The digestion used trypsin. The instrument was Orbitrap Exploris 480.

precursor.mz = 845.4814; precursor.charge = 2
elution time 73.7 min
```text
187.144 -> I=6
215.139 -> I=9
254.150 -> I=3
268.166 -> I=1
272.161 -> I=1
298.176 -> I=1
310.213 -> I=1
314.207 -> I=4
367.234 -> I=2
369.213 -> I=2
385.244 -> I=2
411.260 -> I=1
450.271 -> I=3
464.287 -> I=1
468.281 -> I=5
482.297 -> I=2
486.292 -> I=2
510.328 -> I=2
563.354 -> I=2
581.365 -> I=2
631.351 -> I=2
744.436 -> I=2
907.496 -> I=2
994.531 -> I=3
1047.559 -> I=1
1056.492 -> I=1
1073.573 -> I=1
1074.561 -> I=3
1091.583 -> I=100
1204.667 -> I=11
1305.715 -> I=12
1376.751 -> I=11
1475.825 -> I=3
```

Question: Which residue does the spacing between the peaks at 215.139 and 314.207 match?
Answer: Here the gap is 99.068, a match for valine (V) with its residue mass of 99.068.

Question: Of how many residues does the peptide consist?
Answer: A total of 16 residues.

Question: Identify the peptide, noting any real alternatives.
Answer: TLVATLPSYLNALTGR
ID confidence: 0.99

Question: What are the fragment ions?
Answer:
y6	631.351
y7	744.436
y8	907.496
y9	994.531
y10	1091.583
y11	1204.667
y12	1305.715
y13	1376.751
y14	1475.825
b2	215.139
b3	314.207
b4	385.244
b5	486.292
y10-H2O	1073.573
y10-NH3	1074.561
b4-H2O	367.234
b5-H2O	468.281
b6-H2O	581.365
a2	187.144
internal-VAT-H2O	254.150
internal-VAT	272.161
internal-LPS	298.176

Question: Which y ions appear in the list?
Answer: y6, y7, y8, y9, y10, y11, y12, y13 and y14.